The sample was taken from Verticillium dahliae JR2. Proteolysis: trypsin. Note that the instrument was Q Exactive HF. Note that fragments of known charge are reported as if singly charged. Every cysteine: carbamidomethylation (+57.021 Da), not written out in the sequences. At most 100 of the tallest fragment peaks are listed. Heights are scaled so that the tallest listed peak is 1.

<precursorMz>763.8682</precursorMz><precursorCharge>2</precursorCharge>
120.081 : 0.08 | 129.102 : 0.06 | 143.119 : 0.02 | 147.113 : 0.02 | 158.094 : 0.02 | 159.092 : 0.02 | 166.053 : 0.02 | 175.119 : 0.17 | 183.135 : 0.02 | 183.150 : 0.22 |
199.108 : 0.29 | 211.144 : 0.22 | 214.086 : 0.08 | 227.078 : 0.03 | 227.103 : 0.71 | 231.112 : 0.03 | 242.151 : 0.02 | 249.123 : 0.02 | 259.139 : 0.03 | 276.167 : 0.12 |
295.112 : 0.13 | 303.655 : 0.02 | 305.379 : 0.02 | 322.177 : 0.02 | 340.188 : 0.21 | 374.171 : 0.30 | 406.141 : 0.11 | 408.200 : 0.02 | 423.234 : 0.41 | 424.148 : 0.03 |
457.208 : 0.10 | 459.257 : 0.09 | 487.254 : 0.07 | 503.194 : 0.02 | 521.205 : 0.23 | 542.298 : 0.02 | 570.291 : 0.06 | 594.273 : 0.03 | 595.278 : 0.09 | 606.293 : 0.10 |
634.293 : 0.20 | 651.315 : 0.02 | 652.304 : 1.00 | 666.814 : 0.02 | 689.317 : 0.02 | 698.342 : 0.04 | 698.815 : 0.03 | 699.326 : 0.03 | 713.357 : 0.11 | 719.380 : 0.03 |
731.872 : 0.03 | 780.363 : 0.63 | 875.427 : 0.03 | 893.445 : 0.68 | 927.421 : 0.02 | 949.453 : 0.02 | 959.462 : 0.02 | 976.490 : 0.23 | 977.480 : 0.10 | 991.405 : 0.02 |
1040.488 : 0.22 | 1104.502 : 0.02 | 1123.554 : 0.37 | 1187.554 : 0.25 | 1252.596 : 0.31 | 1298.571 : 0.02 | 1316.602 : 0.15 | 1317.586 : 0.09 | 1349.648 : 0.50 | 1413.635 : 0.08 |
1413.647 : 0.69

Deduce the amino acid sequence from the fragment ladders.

The precursor has m/z 763.8682 and charge 2+, which gives a neutral mass of 1525.722 Da.

We read the y series from the C-terminus, starting from water plus a proton (19.018):
y1 175.119: +156.101 = R
y2 276.167: +101.048 = T
y3 423.234: +147.067 = F
y5 595.278: +172.044 = a gap that could be D + G
y6 652.304: +57.026 = G
y7 780.363: +128.059 = Q
y8 893.445: +113.082 = L/I
y9 1040.488: +147.043 = M(+15.99)
y10 1187.554: +147.066 = F
y11 1316.602: +129.048 = E
y12 1413.647: +97.045 = P
Intact peptide (MH+) less the final y ion: 113.08 = L/I

For the b series, read from the N-terminus and start from a proton (1.007):
b2 211.144: +210.137 = a gap that could be L/I + P
b3 340.188: +129.044 = E
b4 487.254: +147.066 = F
b5 634.293: +147.039 = M(+15.99)
b7 875.427: +241.134 = a gap that could be L/I + Q
b? 1104.502: +229.075 = a gap that could be D + N
Gap from the last b ion to MH+ - H2O: 404.22 = a stretch of undetermined residues

Sequence with mass gaps: LPEFM(ox)LQG{172.044}FTR. L stands for leucine or isoleucine, which have the same mass.

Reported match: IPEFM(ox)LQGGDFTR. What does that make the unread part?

The gap of 172.044 is GD, calculated 172.048.
Its calculated mass is 1525.724 Da, and the precursor gives 1525.722.

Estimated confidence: 99%
Assigned peaks:
652.304: y6
227.103: internal PE
1413.647: y12
893.445: y8
780.363: y7
1349.648: y12-CH4SO
423.234: y3
1123.554: y10-CH4SO
1252.596: y11-CH4SO
374.171: internal PEF
199.108: internal PE-CO
1187.554: y10
976.490: y9-CH4SO
521.205: internal PEFM(ox)
183.150: a2
1040.488: y9
211.144: b2
340.188: b3
634.293: b5
175.119: y1
1316.602: y11
295.112: internal FM(ox)
276.167: y2
606.293: a5
459.257: a4
595.278: y5
120.081: imm(F)
487.254: b4
570.291: b5-CH4SO
259.139: y2-NH3
698.815: y12-NH3++
594.273: y10++
731.872: precursor-CH4SO++
875.427: b7
231.112: internal FT-H2O
249.123: internal FT
242.151: internal LQ
322.177: b3-H2O
1104.502: b10
1298.571: y11-H2O
158.094: y1-NH3